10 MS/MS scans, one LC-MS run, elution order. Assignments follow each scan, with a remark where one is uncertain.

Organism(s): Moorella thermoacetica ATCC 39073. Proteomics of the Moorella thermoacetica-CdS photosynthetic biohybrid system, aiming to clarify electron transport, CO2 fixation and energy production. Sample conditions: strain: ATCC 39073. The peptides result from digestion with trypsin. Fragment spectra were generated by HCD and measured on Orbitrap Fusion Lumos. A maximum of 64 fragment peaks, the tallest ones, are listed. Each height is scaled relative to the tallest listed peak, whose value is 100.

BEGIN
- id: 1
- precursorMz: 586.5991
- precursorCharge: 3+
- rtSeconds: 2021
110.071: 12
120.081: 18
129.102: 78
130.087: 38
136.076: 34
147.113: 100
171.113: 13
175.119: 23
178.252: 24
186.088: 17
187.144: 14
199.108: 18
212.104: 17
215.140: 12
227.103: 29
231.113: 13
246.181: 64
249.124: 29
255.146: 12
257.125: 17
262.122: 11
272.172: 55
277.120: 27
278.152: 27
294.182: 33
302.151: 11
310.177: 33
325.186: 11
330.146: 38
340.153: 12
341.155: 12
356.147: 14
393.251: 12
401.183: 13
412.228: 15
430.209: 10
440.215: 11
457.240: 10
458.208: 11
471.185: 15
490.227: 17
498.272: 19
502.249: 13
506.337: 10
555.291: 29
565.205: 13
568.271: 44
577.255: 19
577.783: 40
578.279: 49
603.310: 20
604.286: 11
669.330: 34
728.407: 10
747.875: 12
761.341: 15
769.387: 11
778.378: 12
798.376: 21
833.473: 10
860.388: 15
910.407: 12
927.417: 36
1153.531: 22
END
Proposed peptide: EFAAGQPEEENGPEPR at M+1 - secure, 99%
Stretches of unproven order: E1-F2, A3-Q6, P7-E8, P13-E14
Assigned peaks: F immonium 120.081, y1 175.119, a2 249.124, y2-NH3 255.146, internal AGQ 257.125, y2 272.172, b2 277.120, y5++ 278.152, b3-H2O 330.146, internal PEE 356.147, b4-H2O 401.183, b5-H2O 458.208, y4 498.272, y5 555.291, y10++ 577.255, y6 669.330, y7 798.376, y8-NH3 910.407, y8 927.417, y10 1153.531

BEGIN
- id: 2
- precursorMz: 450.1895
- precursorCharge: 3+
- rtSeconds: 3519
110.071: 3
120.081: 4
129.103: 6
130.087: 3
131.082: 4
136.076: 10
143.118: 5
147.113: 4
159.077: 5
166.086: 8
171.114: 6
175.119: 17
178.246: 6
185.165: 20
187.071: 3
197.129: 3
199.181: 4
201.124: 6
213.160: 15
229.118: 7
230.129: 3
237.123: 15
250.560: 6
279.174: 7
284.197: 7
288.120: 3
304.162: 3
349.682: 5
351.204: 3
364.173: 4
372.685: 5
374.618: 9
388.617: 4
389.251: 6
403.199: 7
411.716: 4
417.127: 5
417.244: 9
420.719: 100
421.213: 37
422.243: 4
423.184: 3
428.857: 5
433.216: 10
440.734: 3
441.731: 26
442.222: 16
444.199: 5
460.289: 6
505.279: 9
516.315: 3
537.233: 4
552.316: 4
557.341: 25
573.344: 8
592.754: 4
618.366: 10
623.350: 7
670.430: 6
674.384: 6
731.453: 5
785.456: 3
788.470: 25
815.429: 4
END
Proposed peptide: M[Oxidation]QADFEGVLER with a calcium ion in place of two protons (+37.947 Da) (unlocalised) - uncertain, 40%
Assigned peaks: F immonium 120.081, y1 175.119, y2 304.162, y3 417.244, parent-CH4SO+++ 428.857, y4 516.315, y9++ 537.233, y10-NH3++ 592.754

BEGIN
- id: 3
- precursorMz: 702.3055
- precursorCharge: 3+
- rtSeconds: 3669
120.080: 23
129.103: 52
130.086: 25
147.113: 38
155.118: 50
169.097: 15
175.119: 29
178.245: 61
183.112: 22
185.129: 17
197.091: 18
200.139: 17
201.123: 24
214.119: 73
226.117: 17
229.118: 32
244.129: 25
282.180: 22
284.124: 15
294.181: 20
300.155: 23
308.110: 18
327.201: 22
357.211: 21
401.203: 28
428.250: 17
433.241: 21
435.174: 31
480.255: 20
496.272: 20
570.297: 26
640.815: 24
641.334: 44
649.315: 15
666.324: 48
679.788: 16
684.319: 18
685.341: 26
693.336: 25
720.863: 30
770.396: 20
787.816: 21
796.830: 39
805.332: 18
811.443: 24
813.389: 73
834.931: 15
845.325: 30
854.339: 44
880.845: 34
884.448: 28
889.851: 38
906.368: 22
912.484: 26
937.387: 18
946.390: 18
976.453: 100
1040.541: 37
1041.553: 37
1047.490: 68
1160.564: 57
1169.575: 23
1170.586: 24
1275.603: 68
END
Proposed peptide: VNLADGSYHPVDSSEMAFK, carrying a calcium ion in place of two protons (+37.947 Da) at an undetermined site - probable, 90%
Assigned peaks: F immonium 120.080, y1-H2O 129.103, y1-NH3 130.086, y1 147.113, y3++ 183.112, b2-NH3 197.091, b2 214.119, y2 294.181, internal LAD 300.155, b3 327.201, b6 570.297, y14-H2O++ 787.816, y14++ 796.830, b15++ 805.332, y15-H2O++ 845.325, y15++ 854.339, y16-H2O++ 880.845, y16++ 889.851, b17++ 906.368, y17-H2O++ 937.387, y17++ 946.390

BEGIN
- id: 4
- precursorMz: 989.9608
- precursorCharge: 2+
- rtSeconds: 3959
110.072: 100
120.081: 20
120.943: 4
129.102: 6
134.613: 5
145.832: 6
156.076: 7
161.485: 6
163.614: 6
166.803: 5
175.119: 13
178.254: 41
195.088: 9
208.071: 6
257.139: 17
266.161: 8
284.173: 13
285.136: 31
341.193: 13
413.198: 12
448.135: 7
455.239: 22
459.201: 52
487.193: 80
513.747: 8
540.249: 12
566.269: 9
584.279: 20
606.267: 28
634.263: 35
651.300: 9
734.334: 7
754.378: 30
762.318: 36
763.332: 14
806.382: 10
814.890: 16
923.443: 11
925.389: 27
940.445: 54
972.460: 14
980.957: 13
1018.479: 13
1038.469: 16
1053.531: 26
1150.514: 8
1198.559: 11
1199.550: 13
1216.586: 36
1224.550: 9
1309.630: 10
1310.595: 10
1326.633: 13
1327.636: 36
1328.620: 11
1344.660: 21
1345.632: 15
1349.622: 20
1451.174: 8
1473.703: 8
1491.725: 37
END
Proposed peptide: DSFHFQYLGEGIENGHK at M+1 - secure, 99%
Protein: SLH domain-containing protein (Moth_2088, Q2RGQ8) | Residues: 324-340 | Stretches of unproven order: D1-F3, G9-E10, G11-I12, H16-K17
Assigned peaks: H immonium 110.072, F immonium 120.081, y1-H2O 129.102, internal GH 195.088, internal FH-CO 257.139, y2-H2O 266.161, y2 284.173, internal FH 285.136, y3 341.193, y4 455.239, a4 459.201, b4 487.193, y5-H2O 566.269, y5 584.279, a5 606.267, b5 634.263, y7 754.378, b6 762.318, y14-NH3++ 806.382, y14++ 814.890, y16-NH3++ 923.443, b7 925.389, y9 940.445, parent-NH3++ 980.957, b8 1038.469, y10 1053.531, y11-NH3 1199.550, y11 1216.586, b10 1224.550, y12-H2O 1326.633, y12-NH3 1327.636, y12 1344.660, y13-H2O 1473.703, y13 1491.725

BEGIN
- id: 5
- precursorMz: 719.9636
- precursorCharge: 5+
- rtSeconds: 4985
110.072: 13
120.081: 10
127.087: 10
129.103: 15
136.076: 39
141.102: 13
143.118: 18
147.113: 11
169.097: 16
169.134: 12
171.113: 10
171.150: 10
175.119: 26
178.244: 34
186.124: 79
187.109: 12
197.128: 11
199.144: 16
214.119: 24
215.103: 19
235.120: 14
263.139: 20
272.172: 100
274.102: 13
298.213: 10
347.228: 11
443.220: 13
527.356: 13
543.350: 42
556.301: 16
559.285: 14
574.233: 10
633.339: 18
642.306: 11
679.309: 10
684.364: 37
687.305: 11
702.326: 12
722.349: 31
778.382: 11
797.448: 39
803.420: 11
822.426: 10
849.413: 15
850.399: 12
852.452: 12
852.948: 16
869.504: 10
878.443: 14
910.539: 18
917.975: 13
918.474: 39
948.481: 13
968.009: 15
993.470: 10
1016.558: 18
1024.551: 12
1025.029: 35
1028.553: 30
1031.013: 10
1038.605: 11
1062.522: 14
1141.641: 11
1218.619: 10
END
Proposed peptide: NVTDPHEVVAVGDTINVMVLRPEN[Deamidated]EEGHPVLSK - favoured, 75%
Assigned peaks: H immonium 110.072, y1-H2O 129.103, y1 147.113, a2 186.124, b2 214.119, internal GDT 274.102, y3 347.228, y5 543.350, internal PHEVVA 633.339, y14++ 803.420, y15++ 852.948, y16++ 918.474, y17++ 968.009, y18++ 1025.029, b10 1062.522, b12 1218.619

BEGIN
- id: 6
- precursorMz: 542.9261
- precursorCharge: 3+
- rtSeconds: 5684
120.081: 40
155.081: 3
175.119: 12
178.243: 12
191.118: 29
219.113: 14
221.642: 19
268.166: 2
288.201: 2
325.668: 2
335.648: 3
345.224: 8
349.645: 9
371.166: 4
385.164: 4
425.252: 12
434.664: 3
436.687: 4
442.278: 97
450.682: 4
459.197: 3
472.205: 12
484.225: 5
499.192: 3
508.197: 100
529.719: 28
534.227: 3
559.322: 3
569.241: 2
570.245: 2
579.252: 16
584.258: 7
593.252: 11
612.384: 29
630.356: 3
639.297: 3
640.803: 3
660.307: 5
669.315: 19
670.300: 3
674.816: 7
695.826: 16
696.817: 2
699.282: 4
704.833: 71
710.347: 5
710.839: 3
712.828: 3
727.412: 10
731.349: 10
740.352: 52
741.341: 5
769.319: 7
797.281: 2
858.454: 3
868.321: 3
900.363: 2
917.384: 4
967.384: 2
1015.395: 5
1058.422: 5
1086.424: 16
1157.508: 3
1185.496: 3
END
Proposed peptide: FAAGLAEAMDAVPGIR plus a calcium ion in place of two protons (+37.947 Da), site not determined - probable, 90%
Protein: Xylose isomerase (Moth_2026, Q2RGW7) | Residues: 170-185
Assigned peaks: F immonium 120.081, internal PG 155.081, y1 175.119, a2 191.118, b2 219.113, y4++ 221.642, internal AVP 268.166, y2 288.201, y3 345.224, y4-NH3 425.252, y4 442.278, y11++ 584.258, y6 612.384, y12++ 640.803, y13-H2O++ 660.307, y13++ 669.315, y14-H2O++ 695.826, y14++ 704.833, y7 727.412, y15-H2O++ 731.349, y15++ 740.352, b8 769.319, y8 858.454, b9 900.363, b10 1015.395, b11 1086.424, b12 1185.496

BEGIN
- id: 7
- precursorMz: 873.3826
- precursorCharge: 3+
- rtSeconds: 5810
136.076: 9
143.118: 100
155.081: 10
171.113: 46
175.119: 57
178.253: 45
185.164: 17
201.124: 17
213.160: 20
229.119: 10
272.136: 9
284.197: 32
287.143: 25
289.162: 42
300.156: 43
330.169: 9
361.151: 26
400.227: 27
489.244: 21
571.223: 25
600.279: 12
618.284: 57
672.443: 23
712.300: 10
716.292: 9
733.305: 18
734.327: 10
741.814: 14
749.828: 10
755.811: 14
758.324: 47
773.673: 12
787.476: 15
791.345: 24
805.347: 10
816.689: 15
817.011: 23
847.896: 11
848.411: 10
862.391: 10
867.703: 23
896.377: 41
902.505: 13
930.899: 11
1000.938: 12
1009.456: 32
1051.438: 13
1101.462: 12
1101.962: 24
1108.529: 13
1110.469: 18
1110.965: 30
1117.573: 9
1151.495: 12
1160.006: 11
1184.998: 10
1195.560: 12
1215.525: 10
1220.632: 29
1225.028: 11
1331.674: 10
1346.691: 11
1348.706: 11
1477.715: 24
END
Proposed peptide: GIEVTEEVMDGPQSVIYDEAENR with a potassium ion in place of a proton (+37.956 Da); the site is not settled - probable, 90%
Assigned peaks: Y immonium 136.076, a2 143.118, internal GP 155.081, b2 171.113, y1 175.119, internal VI-CO 185.164, internal VT 201.124, internal VI 213.160, internal EV 229.119, y2-NH3 272.136, y2 289.162, b3 300.156, internal EVT 330.169, y4 489.244, y5-H2O 600.279, y5 618.284, y6-NH3 716.292, y6 733.305, y20+++ 773.673, y15++ 862.391, parent-NH3+++ 867.703, y7 896.377, y8 1009.456, y18-NH3++ 1051.438, y19-H2O++ 1101.462, y19-NH3++ 1101.962, y9 1108.529, y19++ 1110.469, y19++ 13C 1110.965, y20-NH3++ 1151.495, y20++ 1160.006, y10 1195.560, y21-H2O++ 1215.525

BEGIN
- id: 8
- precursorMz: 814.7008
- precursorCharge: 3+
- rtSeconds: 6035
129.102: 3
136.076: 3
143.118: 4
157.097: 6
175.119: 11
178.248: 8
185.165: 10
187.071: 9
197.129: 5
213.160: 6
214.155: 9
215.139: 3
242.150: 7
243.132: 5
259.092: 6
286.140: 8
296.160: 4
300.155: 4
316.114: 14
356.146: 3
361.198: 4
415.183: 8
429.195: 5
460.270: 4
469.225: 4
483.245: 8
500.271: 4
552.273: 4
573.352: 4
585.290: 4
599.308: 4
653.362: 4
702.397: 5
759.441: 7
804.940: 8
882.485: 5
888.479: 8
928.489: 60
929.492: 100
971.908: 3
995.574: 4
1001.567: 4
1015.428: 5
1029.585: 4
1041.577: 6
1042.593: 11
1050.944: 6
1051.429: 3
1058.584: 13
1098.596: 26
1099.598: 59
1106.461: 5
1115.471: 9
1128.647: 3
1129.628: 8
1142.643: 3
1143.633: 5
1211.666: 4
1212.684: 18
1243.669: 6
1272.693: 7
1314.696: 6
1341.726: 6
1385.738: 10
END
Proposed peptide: no peptide assigned

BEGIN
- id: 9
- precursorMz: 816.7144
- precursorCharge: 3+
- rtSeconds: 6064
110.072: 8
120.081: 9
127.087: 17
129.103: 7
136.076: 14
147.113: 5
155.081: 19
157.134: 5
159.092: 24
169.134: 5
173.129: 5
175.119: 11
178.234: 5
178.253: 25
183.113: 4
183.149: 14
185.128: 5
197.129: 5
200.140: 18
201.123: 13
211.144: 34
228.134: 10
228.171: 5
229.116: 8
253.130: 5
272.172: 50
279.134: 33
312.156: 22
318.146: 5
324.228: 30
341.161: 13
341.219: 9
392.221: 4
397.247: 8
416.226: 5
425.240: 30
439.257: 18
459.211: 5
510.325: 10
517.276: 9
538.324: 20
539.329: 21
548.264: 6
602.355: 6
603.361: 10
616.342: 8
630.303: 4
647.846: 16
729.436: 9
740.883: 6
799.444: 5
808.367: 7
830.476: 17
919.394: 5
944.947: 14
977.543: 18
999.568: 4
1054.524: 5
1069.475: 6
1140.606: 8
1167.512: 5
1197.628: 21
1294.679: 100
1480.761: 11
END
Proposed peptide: VEETTPESFAGVNVALFAGGEASK plus a calcium ion in place of two protons (+37.947 Da), site not determined - uncertain, 40%
Assigned peaks: F immonium 120.081, y1-H2O 129.103, y1 147.113, a2 201.123, b2 229.116, b4 459.211, y6 548.264, y19++ 944.947

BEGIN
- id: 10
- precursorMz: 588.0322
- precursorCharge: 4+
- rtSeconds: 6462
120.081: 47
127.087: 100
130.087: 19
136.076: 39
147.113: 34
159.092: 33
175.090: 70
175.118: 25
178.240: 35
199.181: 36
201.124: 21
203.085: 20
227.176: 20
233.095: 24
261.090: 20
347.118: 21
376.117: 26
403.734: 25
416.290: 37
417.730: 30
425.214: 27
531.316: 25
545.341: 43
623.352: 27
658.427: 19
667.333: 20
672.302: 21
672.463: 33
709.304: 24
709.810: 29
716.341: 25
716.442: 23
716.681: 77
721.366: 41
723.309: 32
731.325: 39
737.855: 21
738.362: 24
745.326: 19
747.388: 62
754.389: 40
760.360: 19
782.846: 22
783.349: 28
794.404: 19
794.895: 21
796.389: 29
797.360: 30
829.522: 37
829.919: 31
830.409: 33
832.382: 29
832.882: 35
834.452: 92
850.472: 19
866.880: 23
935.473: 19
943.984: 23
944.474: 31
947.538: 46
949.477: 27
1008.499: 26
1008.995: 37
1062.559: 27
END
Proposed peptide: AMMEDIAILTGGTFLSEDLGVK with a calcium ion in place of two protons (+37.947 Da) (unlocalised) - uncertain, 40%
Assigned peaks: F immonium 120.081, y1-NH3 130.087, y1 147.113, a2 175.090, b2 203.085, internal MED 376.117, y4 416.290, y5 531.316, y14++ 737.855, y14++ 13C 738.362, y15++ 794.404, y16++ 829.919, y18-NH3++ 935.473, y18++ 943.984, y19++ 1008.499, y19++ 13C 1008.995